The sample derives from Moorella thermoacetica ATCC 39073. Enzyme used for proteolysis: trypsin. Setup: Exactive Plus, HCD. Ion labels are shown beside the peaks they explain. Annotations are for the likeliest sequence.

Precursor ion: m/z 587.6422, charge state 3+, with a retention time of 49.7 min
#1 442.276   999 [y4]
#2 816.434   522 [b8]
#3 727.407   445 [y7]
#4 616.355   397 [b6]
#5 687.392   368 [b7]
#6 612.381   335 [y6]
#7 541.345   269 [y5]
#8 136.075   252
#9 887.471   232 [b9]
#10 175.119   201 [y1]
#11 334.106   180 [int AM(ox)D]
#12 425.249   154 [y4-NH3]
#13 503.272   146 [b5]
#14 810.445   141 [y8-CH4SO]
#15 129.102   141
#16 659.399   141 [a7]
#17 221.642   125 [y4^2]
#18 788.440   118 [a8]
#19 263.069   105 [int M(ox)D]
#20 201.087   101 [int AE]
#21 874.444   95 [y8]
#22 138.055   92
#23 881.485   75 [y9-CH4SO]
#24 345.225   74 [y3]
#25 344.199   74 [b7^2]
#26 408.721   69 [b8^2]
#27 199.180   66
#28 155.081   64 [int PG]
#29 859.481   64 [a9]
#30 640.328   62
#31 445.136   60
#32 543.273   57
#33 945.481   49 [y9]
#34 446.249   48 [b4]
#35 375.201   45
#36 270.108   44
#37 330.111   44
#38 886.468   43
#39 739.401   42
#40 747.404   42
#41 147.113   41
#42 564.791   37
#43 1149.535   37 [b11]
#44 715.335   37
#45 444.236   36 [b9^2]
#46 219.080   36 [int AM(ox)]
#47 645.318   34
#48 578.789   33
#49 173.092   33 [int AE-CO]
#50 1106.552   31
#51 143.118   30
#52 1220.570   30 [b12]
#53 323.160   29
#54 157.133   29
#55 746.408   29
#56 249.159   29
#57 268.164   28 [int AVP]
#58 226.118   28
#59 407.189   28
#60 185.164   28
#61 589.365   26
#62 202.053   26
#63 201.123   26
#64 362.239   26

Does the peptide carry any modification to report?
Yes: oxidation on M10.

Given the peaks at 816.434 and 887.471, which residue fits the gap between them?
The gap is 71.037, which matches alanine (A), residue mass 71.037.

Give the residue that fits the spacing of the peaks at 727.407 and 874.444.
That is a gap of 147.037, so it matches methionine (M) with oxidation (residue mass 147.035).

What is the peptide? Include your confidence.
RFAAGLAEAM(ox)DAVPGIR, probability 99%

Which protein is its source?
Xylose isomerase (Moth_2026, Q2RGW7), residues 169 to 185.

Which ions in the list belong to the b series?
b4, b5, b6, b7, b8, b9, b11 and b12.

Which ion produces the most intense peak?
At m/z 442.276: y4, corresponding to the last 4 residues (PGIR), charge 1+.